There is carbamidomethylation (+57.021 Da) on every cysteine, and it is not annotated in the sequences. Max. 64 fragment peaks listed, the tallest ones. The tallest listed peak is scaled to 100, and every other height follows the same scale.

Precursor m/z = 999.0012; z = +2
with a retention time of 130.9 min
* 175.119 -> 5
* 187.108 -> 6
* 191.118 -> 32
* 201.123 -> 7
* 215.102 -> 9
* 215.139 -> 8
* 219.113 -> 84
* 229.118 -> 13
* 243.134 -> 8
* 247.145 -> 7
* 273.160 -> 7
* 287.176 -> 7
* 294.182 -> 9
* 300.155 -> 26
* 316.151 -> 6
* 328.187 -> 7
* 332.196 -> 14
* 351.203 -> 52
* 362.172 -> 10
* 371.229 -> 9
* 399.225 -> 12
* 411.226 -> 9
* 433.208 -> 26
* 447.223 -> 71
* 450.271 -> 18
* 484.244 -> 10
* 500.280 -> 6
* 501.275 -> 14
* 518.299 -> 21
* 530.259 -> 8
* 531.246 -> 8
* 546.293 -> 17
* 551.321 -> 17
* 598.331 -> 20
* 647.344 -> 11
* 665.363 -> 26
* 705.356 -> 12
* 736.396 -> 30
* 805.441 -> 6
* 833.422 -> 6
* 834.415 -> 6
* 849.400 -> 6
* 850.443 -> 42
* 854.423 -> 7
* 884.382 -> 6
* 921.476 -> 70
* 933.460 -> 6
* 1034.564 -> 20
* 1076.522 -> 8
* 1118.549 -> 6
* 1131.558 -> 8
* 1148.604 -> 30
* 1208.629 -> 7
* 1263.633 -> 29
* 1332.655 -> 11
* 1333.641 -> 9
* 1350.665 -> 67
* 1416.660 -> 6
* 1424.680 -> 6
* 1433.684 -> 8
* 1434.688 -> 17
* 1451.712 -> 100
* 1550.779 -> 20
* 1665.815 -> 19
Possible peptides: {"FALDVTSDNLANANTVGFK": 0.99}
Mods: none
Chemical formula: C88H137N23O30
Calculated mass: 1995.9902 Da
Precursor error: -1.2 ppm
Intensity explained: 79%
Bond coverage: 16 of 18
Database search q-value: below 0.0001
Protein match: Flagellar hook protein FlgE (flgE, O67711)
Location: 17-35
Measured neutral mass: 1995.988 Da
Residues whose order the peaks leave open: F1-A2, F18-K19
Ion assignments:
* 175.119 -> 5 ?
* 187.108 -> 6 internal DV-CO
* 191.118 -> 32 a2
* 201.123 -> 7 internal VT
* 215.102 -> 9 internal DV
* 215.139 -> 8 ?
* 219.113 -> 84 b2
* 229.118 -> 13 internal LD
* 243.134 -> 8 ?
* 247.145 -> 7 ?
* 273.160 -> 7 ?
* 287.176 -> 7 ?
* 294.182 -> 9 y2
* 300.155 -> 26 internal ALD
* 316.151 -> 6 internal DVT
* 328.187 -> 7 internal LDV
* 332.196 -> 14 b3
* 351.203 -> 52 y3
* 362.172 -> 10 ?
* 371.229 -> 9 ?
* 399.225 -> 12 internal ALDV
* 411.226 -> 9 ?
* 433.208 -> 26 ?
* 447.223 -> 71 b4
* 450.271 -> 18 y4
* 484.244 -> 10 ?
* 500.280 -> 6 ?
* 501.275 -> 14 ?
* 518.299 -> 21 a5
* 530.259 -> 8 ?
* 531.246 -> 8 ?
* 546.293 -> 17 b5
* 551.321 -> 17 y5
* 598.331 -> 20 ?
* 647.344 -> 11 b6
* 665.363 -> 26 y6
* 705.356 -> 12 ?
* 736.396 -> 30 y7
* 805.441 -> 6 ?
* 833.422 -> 6 ?
* 834.415 -> 6 ?
* 849.400 -> 6 b8
* 850.443 -> 42 y8
* 854.423 -> 7 ?
* 884.382 -> 6 ?
* 921.476 -> 70 y9
* 933.460 -> 6 ?
* 1034.564 -> 20 y10
* 1076.522 -> 8 b10
* 1118.549 -> 6 ?
* 1131.558 -> 8 ?
* 1148.604 -> 30 y11
* 1208.629 -> 7 ?
* 1263.633 -> 29 y12
* 1332.655 -> 11 b13
* 1333.641 -> 9 y13-NH3
* 1350.665 -> 67 y13
* 1416.660 -> 6 ?
* 1424.680 -> 6 ?
* 1433.684 -> 8 ?
* 1434.688 -> 17 y14-NH3
* 1451.712 -> 100 y14
* 1550.779 -> 20 y15
* 1665.815 -> 19 y16

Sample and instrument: Sample organism: Aquifex aeolicus. Recorded for this sample: strain: VF5; material: cells; medium: SME mineral medium with thiosulfate under H2/CO2; time: late exponential phase; extract: total protein extract (5% SDS), S-Trap digestion. Proteins were digested with trypsin. Instrument: Q Exactive, HCD.